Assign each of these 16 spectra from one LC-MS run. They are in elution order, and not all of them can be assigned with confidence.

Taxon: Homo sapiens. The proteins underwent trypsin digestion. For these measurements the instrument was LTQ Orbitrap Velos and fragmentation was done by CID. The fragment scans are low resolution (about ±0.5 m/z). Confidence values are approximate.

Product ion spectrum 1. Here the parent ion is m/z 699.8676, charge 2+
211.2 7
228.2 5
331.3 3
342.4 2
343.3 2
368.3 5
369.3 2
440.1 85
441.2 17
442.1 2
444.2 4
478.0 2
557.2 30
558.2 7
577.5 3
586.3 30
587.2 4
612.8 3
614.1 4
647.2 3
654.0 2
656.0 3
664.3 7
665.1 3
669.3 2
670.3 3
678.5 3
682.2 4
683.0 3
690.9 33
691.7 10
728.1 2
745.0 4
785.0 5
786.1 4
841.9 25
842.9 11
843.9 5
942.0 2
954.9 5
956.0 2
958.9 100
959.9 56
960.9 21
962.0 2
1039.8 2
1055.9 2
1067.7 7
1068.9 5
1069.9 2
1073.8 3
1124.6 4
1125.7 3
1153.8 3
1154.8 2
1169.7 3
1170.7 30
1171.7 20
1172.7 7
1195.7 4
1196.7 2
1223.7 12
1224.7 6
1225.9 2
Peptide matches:
1. ARPN(deam)C(pam)GGNLLGVR	0.75
2. ARPNC(pam)GGN(deam)LLGVR	0.15
What each peak is, assuming the first: 440.1 -> b4 | 690.9 -> parent-H2O 2+ | 557.2 -> y5 | 586.3 -> a5 or y11 2+ | 441.2 -> b4 M+1 | 211.2 -> b2-NH3 | 558.2 -> y5 M+1 | 228.2 -> b2 | 444.2 -> y4 | 331.3 -> y3

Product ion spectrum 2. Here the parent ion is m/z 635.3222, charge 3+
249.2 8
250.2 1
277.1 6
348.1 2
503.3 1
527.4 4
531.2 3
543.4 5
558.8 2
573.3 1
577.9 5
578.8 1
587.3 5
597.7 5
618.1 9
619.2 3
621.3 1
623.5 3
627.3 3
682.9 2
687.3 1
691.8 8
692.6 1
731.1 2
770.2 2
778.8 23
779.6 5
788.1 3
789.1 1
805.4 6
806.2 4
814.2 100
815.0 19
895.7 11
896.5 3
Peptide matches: no peptide assigned

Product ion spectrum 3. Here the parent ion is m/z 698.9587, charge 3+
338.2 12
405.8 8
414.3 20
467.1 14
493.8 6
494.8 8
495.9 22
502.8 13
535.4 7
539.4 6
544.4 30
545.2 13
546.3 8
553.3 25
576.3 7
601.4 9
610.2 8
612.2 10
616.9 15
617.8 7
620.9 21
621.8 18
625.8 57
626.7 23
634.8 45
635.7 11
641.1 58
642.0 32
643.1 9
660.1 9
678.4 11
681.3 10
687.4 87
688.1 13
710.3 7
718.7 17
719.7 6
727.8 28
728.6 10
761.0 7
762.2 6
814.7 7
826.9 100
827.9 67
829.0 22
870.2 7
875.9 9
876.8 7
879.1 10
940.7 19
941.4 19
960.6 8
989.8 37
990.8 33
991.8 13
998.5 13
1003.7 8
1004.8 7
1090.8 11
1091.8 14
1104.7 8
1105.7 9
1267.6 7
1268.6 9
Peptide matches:
1. VDC(pam)RN(deam)TDQTYWC(pam)EYR	0.85
2. VDC(pam)RNTDQ(deam)TYWC(pam)EYR	0.05
Modified residues: propionamide on C3, deamidation on N5 and propionamide on C12
Molecular formula: C88H127N25O31S2
What each peak is, assuming the first: 826.9 -> y5 | 827.9 -> y5 M+1 | 641.1 -> y4 | 625.8 -> b10-H2O 2+ | 634.8 -> b10 2+ | 642.0 -> y4 M+1 | 544.4 -> b9-H2O 2+ | 727.8 -> b11 2+ | 553.3 -> b9 2+ | 495.9 -> y6 2+ | 414.3 -> y5 2+ | 940.7 -> y13 2+ | 718.7 -> y10 2+ or b11-H2O 2+ | 467.1 -> y3 | 502.8 -> b8 2+ | 998.5 -> y14 2+ | 338.2 -> y2 | 879.1 -> b13 2+ | 601.4 -> y8-H2O 2+ | 660.1 -> b5 | 1268.6 -> b10 | 610.2 -> y8 2+ | 814.7 -> b12 2+ | 870.2 -> b13-H2O 2+ | 493.8 -> b8-H2O 2+

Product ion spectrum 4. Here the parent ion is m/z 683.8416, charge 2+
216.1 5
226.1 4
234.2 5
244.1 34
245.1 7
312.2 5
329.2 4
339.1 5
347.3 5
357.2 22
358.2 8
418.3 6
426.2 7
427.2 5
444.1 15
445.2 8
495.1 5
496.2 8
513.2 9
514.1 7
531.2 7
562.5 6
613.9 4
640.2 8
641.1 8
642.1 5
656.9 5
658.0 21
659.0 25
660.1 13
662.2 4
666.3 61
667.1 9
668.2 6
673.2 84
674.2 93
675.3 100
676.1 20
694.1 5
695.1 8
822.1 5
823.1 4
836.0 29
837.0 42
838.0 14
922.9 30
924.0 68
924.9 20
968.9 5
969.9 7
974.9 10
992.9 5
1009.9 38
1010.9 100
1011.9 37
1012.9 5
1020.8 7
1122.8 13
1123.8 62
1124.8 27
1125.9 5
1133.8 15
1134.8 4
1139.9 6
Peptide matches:
1. NQ(deam)LSSYPSAALSK	0.70
2. N(deam)QLSSYPSAALSK	0.30
What each peak is, assuming the first: 675.3 -> parent-H2O 2+ | 673.2 -> y7 | 1123.8 -> y11 | 244.1 -> b2 | 1124.8 -> y11 M+1 | 357.2 -> b3 | 1133.8 -> b11 | 444.1 -> b4 | 513.2 -> b5-H2O | 531.2 -> b5 | 426.2 -> b4-H2O | 562.5 -> y11 2+ | 418.3 -> y4 | 234.2 -> y2 | 347.3 -> y3 | 339.1 -> b3-H2O | 1134.8 -> b11 M+1 | 226.1 -> b2-H2O

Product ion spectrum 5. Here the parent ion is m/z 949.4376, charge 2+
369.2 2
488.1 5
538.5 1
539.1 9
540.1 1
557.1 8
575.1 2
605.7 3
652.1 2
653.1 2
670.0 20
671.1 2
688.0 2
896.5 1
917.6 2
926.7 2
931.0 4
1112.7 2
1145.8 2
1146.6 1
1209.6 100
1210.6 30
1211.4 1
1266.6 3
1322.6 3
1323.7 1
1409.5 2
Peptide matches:
1. (cam)-ISETSLPPDM(ox)YEC(pam)LR	0.30
2. something else	0.70
What each peak is: 670.0 -> b6-H2O | 557.1 -> b5-H2O or y8 2+ | 488.1 -> b4 | 605.7 -> y9 2+ | 671.1 -> b6-H2O M+1 | 653.1 -> y10-H2O 2+ | 688.0 -> b6 | 369.2 -> b3-H2O

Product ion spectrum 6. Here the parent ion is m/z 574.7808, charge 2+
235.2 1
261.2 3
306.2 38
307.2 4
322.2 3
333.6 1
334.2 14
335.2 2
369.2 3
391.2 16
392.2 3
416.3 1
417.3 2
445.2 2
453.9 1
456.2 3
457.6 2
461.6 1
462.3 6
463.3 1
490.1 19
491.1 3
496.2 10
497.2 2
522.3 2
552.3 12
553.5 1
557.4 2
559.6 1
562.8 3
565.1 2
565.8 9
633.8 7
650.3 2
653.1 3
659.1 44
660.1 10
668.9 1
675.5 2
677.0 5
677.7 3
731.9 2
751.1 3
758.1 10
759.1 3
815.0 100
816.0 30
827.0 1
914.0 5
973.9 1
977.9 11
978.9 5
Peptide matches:
1. (cam)-LYGVYC(pam)FR	0.90
Modified residues: carbamidomethylation on the N-terminus and propionamide on C6
Molecular formula: C54H77N13O13S
What each peak is: 815.0 -> y6 | 659.1 -> y4 | 306.2 -> a2 | 816.0 -> y6 M+1 | 490.1 -> b4 | 391.2 -> b3 | 334.2 -> b2 | 660.1 -> y4 M+1 | 496.2 -> y3 | 758.1 -> y5 | 565.8 -> parent-H2O 2+ | 653.1 -> b5 | 491.1 -> b4 M+1 | 759.1 -> y5 M+1 | 322.2 -> y2 | 392.2 -> b3 M+1 | 497.2 -> y3 M+1

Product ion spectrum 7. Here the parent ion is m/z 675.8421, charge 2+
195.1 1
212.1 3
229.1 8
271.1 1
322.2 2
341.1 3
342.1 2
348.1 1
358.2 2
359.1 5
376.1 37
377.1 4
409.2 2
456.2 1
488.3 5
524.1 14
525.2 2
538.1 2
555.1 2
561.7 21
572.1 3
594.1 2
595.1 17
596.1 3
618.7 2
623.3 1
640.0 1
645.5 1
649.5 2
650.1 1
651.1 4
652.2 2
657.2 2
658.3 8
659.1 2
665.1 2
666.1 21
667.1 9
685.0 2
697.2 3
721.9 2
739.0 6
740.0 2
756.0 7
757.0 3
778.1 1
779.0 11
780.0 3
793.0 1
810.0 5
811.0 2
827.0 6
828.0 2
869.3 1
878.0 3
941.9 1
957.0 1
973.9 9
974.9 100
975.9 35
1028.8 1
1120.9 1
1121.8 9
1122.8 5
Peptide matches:
1. NNFPVLAAN(deam)SFR	0.90
Modified residues: deamidation on N9
Molecular formula: C61H91N17O18
What each peak is: 376.1 -> b3 | 666.1 -> y6 | 561.7 -> y10 2+ | 595.1 -> y5 | 524.1 -> y4 | 779.0 -> y7 | 667.1 -> y6 M+1 | 229.1 -> b2 | 359.1 -> b3-NH3 | 488.3 -> y9 2+ | 377.1 -> b3 M+1 | 596.1 -> y5 M+1 | 780.0 -> y7 M+1 | 212.1 -> b2-NH3 | 572.1 -> b5 | 409.2 -> y3 | 555.1 -> b5-NH3 | 525.2 -> y4 M+1 | 358.2 -> b3-H2O

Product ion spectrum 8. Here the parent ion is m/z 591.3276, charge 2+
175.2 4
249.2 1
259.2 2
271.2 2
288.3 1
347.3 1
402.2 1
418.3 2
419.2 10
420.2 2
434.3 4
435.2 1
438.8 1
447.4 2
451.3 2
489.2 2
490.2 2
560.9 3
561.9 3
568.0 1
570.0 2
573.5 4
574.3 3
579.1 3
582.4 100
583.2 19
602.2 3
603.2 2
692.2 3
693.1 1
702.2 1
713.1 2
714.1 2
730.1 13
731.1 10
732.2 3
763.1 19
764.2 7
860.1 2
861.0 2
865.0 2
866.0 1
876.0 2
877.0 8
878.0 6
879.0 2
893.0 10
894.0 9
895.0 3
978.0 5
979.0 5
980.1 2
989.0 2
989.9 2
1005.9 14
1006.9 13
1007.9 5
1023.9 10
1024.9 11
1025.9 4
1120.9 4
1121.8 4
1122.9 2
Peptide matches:
1. RFN(deam)ALQYLR	0.85
2. RFNALQYLR selected as M+1	0.05
Modified residues: deamidation on N3
Molecular formula: C54H84N16O14
What each peak is, assuming the first: 582.4 -> parent-H2O 2+ | 763.1 -> y6 | 419.2 -> b3 | 764.2 -> y6 M+1 | 434.3 -> y3-NH3 | 175.2 -> y1 | 692.2 -> y5 | 579.1 -> y4 | 271.2 -> y2-NH3 | 713.1 -> b6-H2O | 451.3 -> y3 | 420.2 -> b3 M+1 | 693.1 -> y5 M+1 | 435.2 -> y3-NH3 M+1

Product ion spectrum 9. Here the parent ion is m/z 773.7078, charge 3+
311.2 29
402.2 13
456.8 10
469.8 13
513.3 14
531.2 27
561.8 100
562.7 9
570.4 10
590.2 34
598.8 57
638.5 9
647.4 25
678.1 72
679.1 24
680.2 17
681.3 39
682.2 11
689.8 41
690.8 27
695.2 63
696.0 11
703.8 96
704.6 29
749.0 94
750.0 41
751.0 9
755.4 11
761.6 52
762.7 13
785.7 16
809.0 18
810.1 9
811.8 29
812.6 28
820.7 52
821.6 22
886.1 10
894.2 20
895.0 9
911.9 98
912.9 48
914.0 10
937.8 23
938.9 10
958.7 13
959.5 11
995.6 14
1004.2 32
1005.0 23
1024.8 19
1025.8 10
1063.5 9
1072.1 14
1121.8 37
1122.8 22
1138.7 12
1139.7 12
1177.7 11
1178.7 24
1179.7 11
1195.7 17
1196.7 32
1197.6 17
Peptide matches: no peptide assigned

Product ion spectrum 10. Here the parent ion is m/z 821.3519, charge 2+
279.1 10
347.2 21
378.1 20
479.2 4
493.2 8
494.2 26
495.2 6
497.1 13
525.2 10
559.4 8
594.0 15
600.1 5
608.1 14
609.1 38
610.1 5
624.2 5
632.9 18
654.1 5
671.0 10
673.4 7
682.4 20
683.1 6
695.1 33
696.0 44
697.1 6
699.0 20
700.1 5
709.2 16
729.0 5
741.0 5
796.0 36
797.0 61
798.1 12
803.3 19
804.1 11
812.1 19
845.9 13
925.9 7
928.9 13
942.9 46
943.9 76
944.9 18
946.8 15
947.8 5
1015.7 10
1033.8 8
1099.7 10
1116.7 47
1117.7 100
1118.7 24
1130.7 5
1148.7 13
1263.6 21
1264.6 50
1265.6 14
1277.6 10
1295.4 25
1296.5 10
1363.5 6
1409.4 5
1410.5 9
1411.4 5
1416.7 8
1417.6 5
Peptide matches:
1. YDVFC(pam)FTSNFN(deam)GR	0.95
Modified residues: propionamide on C5 and deamidation on N11
Molecular formula: C74H100N18O23S
What each peak is: 1117.7 -> y9 | 1264.6 -> y10 | 796.0 -> y7 | 695.1 -> y6 | 494.2 -> y4 | 1295.4 -> b10 | 1118.7 -> y9 M+1 | 347.2 -> y3 | 699.0 -> b5 | 378.1 -> b3 | 682.4 -> y11 2+ | 812.1 -> parent-H2O 2+ | 632.9 -> y10 2+ | 1265.6 -> y10 M+1 | 608.1 -> y5 | 1148.7 -> b9 | 497.1 -> a4 | 525.2 -> b4 | 1277.6 -> b10-H2O | 1296.5 -> b10 M+1 | 279.1 -> b2 | 1410.5 -> b11 | 559.4 -> y9 2+ | 673.4 -> y11-H2O 2+ | 1363.5 -> y11 | 495.2 -> y4 M+1 | 700.1 -> b5 M+1 | 1411.4 -> b11 M+1

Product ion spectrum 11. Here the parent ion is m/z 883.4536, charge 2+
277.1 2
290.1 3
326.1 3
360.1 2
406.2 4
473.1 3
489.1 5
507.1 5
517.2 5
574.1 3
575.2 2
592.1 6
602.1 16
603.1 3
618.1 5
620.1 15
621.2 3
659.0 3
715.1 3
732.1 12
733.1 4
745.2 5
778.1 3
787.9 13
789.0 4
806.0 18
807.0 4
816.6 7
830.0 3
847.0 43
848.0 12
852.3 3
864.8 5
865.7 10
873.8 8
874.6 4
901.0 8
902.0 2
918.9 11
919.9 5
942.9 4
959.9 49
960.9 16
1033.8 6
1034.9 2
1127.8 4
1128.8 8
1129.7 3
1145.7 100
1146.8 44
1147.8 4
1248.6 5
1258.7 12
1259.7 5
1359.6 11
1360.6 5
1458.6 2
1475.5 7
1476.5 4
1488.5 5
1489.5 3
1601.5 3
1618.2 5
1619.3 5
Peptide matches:
1. YLETLWLDNTNLE(me)K	0.90
Modified residues: methylation on E13
Molecular formula: C81H124N18O26
What each peak is: 847.0 -> y7 | 806.0 -> b6 | 602.1 -> b5-H2O | 620.1 -> b5 | 787.9 -> b6-H2O | 732.1 -> y6 | 848.0 -> y7 M+1 | 592.1 -> a5 | 745.2 -> y12 2+ | 517.2 -> y4 | 489.1 -> b4-H2O | 618.1 -> y5 | 507.1 -> b4 | 807.0 -> b6 M+1 | 789.0 -> b6-H2O M+1 | 733.1 -> y6 M+1 | 603.1 -> b5-H2O M+1 | 778.1 -> a6 | 621.2 -> b5 M+1 | 715.1 -> y6-NH3 | 1601.5 -> b13-H2O | 290.1 -> y2 | 277.1 -> b2 | 1458.6 -> b12-H2O

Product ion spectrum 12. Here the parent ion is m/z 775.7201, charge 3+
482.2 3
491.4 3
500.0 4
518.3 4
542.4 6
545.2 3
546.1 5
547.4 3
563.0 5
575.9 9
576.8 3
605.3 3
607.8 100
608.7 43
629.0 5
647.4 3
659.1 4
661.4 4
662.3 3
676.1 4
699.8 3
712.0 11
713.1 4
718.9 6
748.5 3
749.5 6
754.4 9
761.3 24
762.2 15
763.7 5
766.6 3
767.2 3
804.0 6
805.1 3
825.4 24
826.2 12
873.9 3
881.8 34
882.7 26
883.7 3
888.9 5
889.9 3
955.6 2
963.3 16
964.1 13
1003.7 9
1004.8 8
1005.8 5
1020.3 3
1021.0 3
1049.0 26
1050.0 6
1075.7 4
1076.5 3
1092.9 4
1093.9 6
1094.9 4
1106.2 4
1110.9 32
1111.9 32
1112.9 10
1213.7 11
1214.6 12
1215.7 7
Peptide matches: no peptide assigned

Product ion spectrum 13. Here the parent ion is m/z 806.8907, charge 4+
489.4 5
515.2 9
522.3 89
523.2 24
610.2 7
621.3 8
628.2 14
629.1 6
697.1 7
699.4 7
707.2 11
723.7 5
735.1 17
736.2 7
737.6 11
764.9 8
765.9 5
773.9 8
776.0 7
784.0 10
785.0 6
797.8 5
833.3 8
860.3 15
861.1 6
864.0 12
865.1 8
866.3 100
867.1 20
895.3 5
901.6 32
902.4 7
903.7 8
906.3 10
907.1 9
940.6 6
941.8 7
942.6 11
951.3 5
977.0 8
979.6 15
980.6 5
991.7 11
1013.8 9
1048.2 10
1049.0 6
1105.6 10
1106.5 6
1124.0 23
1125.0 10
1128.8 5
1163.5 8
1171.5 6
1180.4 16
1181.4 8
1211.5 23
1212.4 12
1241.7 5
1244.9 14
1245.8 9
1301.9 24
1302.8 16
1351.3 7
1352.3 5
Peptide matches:
1. IN(deam)GTQIC(pam)PNDLVAFHDFSSDLENVPHLR selected as M+1	0.85
2. something else	0.15
Modified residues: deamidation on N2 and propionamide on C7
Molecular formula: C141H215N39O46S
What each peak is: 866.3 -> y22 3+ | 522.3 -> y4 | 523.2 -> y4 M+1 | 1301.9 -> b23 2+ | 1211.5 -> y21 2+ | 1124.0 -> b20 2+ | 735.1 -> y6 | 1180.4 -> b21 2+ | 979.6 -> b17 2+ or b26 3+ | 1244.9 -> b22 2+ | 628.2 -> b6 | 737.6 -> y19 3+ | 991.7 -> y17 2+ | 707.2 -> y12 2+ | 942.6 -> y16 2+ | 1048.2 -> y18 2+ | 515.2 -> b5 | 1013.8 -> b18-H2O 2+ | 764.9 -> y13 2+ | 621.3 -> y5 | 833.3 -> y14 2+ | 610.2 -> b6-H2O | 736.2 -> y6 M+1 | 629.1 -> b6 M+1

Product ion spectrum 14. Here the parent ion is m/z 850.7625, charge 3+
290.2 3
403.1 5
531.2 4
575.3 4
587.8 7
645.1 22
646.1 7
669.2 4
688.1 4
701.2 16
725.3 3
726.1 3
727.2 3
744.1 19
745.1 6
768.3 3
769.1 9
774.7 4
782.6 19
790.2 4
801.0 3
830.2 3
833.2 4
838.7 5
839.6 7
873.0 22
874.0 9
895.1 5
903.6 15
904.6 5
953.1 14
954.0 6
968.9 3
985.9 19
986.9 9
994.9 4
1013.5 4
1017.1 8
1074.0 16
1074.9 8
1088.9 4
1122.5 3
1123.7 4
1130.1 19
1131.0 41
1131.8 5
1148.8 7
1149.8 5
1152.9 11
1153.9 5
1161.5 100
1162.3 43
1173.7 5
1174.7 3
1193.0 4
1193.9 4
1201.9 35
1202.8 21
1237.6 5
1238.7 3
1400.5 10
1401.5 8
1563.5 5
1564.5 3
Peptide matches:
1. NIPTVNENLENYYLEVNQLE(me)K	0.90
Modified residues: methylation on E20
Molecular formula: C113H176N28O39
What each peak is: 1131.0 -> b19 2+ | 645.1 -> y5 | 782.6 -> b13 2+ | 744.1 -> y6 | 701.2 -> b12 2+ | 903.6 -> b15 2+ | 953.1 -> b16 2+ | 1152.9 -> y19-H2O 2+ | 769.1 -> y12-H2O 2+ | 646.1 -> y5 M+1 | 745.1 -> y6 M+1 | 403.1 -> y3 | 575.3 -> y9 2+ | 1013.5 -> y16 2+ | 531.2 -> y4 | 768.3 -> b7 | 290.2 -> y2

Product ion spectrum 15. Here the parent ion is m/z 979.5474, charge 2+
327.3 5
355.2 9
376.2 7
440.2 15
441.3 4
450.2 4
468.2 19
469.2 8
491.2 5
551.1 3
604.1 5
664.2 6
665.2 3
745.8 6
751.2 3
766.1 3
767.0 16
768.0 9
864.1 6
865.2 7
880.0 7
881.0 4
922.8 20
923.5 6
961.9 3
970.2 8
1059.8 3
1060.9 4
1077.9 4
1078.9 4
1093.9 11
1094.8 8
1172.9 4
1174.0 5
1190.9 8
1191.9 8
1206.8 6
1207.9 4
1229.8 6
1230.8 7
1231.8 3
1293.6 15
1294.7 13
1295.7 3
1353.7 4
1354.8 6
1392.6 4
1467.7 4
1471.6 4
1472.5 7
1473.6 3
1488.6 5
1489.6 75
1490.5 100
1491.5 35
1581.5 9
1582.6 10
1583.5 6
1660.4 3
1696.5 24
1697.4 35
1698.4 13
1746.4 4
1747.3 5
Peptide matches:
1. LPSGLPVSLLTLYLDNN(deam)K	0.50
2. LPSGLPVSLLTLYLDN(deam)NK	0.45
What each peak is, assuming the first: 1490.5 -> y13 | 1491.5 -> y13 M+1 | 922.8 -> y17 2+ | 468.2 -> b5 | 767.0 -> y6 | 440.2 -> a5 | 355.2 -> b4 | 768.0 -> y6 M+1 | 1191.9 -> b12 | 469.2 -> b5 M+1 | 376.2 -> y3 | 745.8 -> y13 2+ | 1354.8 -> b13 | 327.3 -> a4 | 491.2 -> y4 | 450.2 -> b5-H2O

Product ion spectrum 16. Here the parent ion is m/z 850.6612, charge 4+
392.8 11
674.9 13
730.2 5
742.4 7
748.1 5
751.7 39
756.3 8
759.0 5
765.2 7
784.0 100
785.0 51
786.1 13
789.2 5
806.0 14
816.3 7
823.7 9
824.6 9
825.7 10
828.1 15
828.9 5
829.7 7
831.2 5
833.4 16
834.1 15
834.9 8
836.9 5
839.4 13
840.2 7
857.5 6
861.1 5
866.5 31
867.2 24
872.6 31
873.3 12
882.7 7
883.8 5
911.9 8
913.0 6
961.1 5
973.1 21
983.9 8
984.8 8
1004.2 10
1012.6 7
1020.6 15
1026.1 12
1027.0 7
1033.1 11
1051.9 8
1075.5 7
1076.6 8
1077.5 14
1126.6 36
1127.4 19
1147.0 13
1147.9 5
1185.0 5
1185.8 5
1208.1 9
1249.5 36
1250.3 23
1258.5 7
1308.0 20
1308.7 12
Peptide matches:
1. KVPDGLPSALEQLYM(ox)EHNNVYTVPDSYFR selected as M+1	0.70
2. KVPDGLPSALEQLYM(ox)EHN(deam)NVYTVPDSYFR	0.10
3. something else	0.20
What each peak is, assuming the first: 751.7 -> b20 3+ | 1126.6 -> b20 2+ | 1249.5 -> b22-H2O 2+ | 872.6 -> b23 3+ | 1308.0 -> b23 2+ | 806.0 -> b21 3+ | 1147.0 -> y18 2+ | 1026.1 -> y16 2+ | 392.8 -> y6 2+ | 1208.1 -> b21 2+ | 756.3 -> b14 2+